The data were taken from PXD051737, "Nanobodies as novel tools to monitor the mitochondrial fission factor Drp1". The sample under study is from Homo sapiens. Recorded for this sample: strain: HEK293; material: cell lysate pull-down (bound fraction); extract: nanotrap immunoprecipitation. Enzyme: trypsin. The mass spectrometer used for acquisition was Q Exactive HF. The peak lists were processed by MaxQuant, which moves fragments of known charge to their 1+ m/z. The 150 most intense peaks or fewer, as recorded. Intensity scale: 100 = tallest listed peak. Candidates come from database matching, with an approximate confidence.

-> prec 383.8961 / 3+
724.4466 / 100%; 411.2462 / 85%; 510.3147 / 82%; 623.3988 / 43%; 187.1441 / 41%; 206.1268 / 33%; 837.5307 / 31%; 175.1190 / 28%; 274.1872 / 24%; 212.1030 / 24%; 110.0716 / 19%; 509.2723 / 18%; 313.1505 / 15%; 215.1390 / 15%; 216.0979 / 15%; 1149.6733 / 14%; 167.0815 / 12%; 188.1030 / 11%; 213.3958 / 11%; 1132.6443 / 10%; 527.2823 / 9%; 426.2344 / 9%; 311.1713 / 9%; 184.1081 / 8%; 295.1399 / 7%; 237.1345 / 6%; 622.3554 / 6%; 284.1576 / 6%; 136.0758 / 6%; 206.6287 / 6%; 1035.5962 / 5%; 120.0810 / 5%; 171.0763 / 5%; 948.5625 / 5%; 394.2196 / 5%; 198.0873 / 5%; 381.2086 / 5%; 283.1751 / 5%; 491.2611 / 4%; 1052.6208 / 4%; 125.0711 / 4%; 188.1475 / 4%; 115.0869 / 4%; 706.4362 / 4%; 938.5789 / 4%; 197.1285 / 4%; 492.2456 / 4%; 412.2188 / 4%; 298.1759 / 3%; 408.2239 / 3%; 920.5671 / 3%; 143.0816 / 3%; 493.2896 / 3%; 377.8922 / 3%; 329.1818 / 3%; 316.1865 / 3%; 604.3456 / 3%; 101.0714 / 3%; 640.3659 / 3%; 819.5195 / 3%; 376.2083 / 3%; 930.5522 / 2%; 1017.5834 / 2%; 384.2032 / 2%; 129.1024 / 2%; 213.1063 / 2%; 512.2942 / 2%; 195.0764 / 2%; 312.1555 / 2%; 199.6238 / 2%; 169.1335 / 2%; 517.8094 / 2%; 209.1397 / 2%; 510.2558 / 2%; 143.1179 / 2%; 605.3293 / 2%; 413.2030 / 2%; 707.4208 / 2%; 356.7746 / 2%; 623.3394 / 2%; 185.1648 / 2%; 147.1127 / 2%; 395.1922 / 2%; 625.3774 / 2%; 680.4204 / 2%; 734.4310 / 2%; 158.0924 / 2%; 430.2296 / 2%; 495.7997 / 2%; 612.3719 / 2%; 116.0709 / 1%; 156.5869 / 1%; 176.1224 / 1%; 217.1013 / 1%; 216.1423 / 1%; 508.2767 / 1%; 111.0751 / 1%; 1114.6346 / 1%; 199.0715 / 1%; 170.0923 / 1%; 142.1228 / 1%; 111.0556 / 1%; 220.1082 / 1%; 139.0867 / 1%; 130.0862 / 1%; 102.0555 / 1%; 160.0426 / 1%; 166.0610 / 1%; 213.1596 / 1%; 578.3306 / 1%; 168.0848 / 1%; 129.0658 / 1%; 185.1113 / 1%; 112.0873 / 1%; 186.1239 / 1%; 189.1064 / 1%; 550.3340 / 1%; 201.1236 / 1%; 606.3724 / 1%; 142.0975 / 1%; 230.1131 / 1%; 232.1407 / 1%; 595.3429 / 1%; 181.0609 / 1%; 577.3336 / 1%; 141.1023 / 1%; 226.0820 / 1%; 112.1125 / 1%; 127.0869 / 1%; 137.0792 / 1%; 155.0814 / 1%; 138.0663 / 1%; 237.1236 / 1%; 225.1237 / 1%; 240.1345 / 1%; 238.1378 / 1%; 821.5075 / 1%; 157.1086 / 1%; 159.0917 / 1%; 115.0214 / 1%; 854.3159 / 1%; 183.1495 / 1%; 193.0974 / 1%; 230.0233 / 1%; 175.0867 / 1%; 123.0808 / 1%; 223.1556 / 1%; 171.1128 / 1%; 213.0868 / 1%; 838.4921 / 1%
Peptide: PNTLTLVHVR - strong, 90% / TIPNVIISHR - very weak, 5%
Different peptides fit this precursor.
Modified residues: none
Bonds covered: 9 of 9
Measured neutral mass: 1148.666 Da
Residues whose order the peaks leave open: none
Ion assignments under the best match:
110.0716	immonium H
111.0751	immonium H 13C
112.0873	immonium R-NH3
157.1086	y1-H2O
158.0924	y1-NH3
175.1190	y1
176.1224	y1 13C
184.1081	a2
185.1113	a2 13C
185.1648	int LV-CO
187.1441	int TL-CO
188.1030	int NT-CO
188.1475	int TL-CO 13C
189.1064	int NT-CO 13C
195.0764	b2-NH3
197.1285	int TL-H2O
198.0873	int NT-H2O
206.1268	y3(2+)
206.6287	y3(2+) 13C
209.1397	int VH-CO
212.1030	b2
213.1063	b2 13C
213.1596	int LV
215.1390	int TL
216.0979	int NT
216.1423	int TL 13C
217.1013	int NT 13C
237.1345	int VH
238.1378	int VH 13C
274.1872	y2
295.1399	b3-H2O
298.1759	int TLT-H2O
311.1713	int NTL-H2O
313.1505	b3
316.1865	int TLT
329.1818	int NTL
377.8922	prec-H2O(3+)
394.2196	y3-NH3
408.2239	b4-H2O
411.2462	y3
426.2344	b4
430.2296	int NTLT
493.2896	y4-NH3
509.2723	b5-H2O
510.2558	b5-NH3
510.3147	y4
517.8094	y9-H2O(2+)
527.2823	b5
606.3724	y5-NH3
612.3719	a6
622.3554	b6-H2O
623.3394	b6-NH3
623.3988	y5
640.3659	b6
706.4362	y6-H2O
707.4208	y6-NH3
724.4466	y6
819.5195	y7-H2O
837.5307	y7
920.5671	y8-H2O
938.5789	y8
1035.5962	y9-NH3
1052.6208	y9
1149.6733	prec